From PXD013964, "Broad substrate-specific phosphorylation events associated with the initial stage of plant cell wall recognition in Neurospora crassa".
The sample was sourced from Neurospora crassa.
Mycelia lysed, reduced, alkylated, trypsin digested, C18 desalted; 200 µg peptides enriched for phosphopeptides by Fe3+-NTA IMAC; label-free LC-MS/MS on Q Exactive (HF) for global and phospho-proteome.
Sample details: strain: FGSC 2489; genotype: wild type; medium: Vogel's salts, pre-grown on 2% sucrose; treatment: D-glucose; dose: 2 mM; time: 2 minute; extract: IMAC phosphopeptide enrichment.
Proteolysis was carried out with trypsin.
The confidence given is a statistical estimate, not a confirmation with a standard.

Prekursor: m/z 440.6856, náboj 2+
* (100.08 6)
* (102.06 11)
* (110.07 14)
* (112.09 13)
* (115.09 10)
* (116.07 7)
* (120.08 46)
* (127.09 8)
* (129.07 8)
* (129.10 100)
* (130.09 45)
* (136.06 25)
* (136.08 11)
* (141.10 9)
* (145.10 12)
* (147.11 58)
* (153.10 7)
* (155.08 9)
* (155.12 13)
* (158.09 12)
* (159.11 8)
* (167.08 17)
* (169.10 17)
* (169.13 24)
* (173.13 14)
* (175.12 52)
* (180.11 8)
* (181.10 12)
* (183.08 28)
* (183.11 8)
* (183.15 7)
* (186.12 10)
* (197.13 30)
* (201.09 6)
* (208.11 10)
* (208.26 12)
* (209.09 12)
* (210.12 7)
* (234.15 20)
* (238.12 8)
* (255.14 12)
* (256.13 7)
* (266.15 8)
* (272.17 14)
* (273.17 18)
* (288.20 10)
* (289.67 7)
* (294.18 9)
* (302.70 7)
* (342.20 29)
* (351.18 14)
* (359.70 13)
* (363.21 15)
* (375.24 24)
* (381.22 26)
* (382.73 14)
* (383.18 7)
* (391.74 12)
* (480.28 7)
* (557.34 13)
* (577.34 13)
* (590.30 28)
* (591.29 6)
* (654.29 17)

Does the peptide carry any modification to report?
Yes. On the peptide: phosphorylation on S3 and oxidation on M4.

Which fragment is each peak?
y1-18 at 129.10; y1 at 147.11; Imm-F at 120.08; y1-17 at 130.09; y3 at 381.22; y6-98 at 654.29; b2-17 at 169.10; y3-18 at 363.21; b3-98 at 255.14; b2 at 186.12; y2 at 294.18

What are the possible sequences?
  KGS(ph)M(ox)SFK [0.90]
  KGSM(ox)S(ph)FK [0.10]

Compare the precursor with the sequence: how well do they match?
Against the calculated m/z of 440.6854, the error is +0.6 ppm.